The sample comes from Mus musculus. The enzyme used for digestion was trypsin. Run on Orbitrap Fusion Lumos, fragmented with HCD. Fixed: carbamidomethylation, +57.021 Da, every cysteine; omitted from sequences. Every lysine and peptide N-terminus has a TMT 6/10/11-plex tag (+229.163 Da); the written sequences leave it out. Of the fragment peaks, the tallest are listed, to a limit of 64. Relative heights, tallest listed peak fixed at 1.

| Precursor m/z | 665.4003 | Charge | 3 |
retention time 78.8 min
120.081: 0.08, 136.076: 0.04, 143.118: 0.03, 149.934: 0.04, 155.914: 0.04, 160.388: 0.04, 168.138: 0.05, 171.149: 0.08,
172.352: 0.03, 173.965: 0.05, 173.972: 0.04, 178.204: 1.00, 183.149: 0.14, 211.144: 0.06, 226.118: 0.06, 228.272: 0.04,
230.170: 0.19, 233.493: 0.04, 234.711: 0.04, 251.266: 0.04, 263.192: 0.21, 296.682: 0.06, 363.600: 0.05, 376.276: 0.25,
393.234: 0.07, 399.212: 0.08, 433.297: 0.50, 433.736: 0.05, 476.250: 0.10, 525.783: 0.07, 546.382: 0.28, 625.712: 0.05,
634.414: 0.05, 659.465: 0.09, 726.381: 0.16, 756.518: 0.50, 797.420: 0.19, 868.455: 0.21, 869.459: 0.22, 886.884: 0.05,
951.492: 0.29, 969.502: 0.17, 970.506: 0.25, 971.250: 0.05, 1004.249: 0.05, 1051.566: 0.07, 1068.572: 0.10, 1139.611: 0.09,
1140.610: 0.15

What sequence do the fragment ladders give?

Given a precursor m/z of 665.4003 and a charge of 3+, the neutral mass equals 1993.179 Da.

Reading from the C-terminal end, the y series starts at water plus a proton (19.018):
y1 376.276: +357.258 = K(+229.16)
y2 433.297: +57.021 = G
y3 546.382: +113.085 = L/I
y4 659.465: +113.083 = L/I
y5 756.518: +97.053 = P
From the last y ion to the intact peptide (MH+): 1237.67 = residues not identified by this step

We read the b series from the N-terminus, starting from a proton (1.007):
b1 393.234: +392.227 = Y with the terminal +229.16
b3 726.381: +333.147 = a gap that could be F + W
b4 797.420: +71.039 = A
b5 868.455: +71.035 = A
b6 969.502: +101.047 = T
b7 1068.572: +99.070 = V
b8 1139.611: +71.039 = A

Across the two ladders, b 1139.611 to the complement of y 756.518: 99.06 = V

These steps get as far as Y[333.147 Da]AATVAVPLLGK, leaving the gaps open. Each L may be isoleucine.

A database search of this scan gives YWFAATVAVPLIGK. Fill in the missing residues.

The gap of 333.147 is WF, calculated 333.148.
Peptide mass: 1993.181 Da (calculated).

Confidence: 99%
Fragment assignments: 120.081 [imm. F], 136.076 [imm. Y], 183.149 [PL-CO internal], 211.144 [PL internal], 230.170 [intact tag], 376.276 [y1], 393.234 [b1], 433.297 [y2], 546.382 [y3], 659.465 [y4], 726.381 [b3], 756.518 [y5], 797.420 [b4], 868.455 [b5], 869.459 [b5 isotope], 951.492 [b6-H2O], 969.502 [b6], 1068.572 [b7], 1139.611 [b8]